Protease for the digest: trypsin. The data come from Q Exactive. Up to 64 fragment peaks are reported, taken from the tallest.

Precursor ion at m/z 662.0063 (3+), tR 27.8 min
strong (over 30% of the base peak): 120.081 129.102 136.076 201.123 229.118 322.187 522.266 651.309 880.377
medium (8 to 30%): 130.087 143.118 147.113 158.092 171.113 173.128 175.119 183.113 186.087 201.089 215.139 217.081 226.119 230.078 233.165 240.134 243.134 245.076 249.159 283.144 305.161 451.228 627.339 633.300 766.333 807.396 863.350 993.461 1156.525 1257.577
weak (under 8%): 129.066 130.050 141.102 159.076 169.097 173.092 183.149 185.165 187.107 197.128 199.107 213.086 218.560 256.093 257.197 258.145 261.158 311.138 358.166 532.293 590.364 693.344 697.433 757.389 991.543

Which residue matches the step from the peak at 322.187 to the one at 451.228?
Peak-to-peak difference 129.041; matches glutamate (E), residue mass 129.043.

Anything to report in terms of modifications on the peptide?
None.

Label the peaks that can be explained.
120.081 [F immonium], 136.076 [Y immonium], 158.092 [y1-NH3], 175.119 [y1], 201.123 [a2], 215.139 [internal LE-CO], 217.081 [internal DE-CO], 226.119 [y3^2], 229.118 [b2], 230.078 [internal ND], 240.134 [internal EK-H2O], 243.134 [internal LE], 245.076 [internal DE], 257.197 [internal KK], 258.145 [internal EK], 305.161 [y2-NH3], 322.187 [y2], 451.228 [y3], 522.266 [y4], 633.300 [y5-H2O], 651.309 [y5], 693.344 [y11^2], 757.389 [y12^2], 766.333 [y6], 863.350 [y7-NH3], 880.377 [y7], 991.543 [b8], 993.461 [y8], 1156.525 [y9], 1257.577 [y10]

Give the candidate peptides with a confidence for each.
{"LDLEKKTYINDEAEFR": "99%"}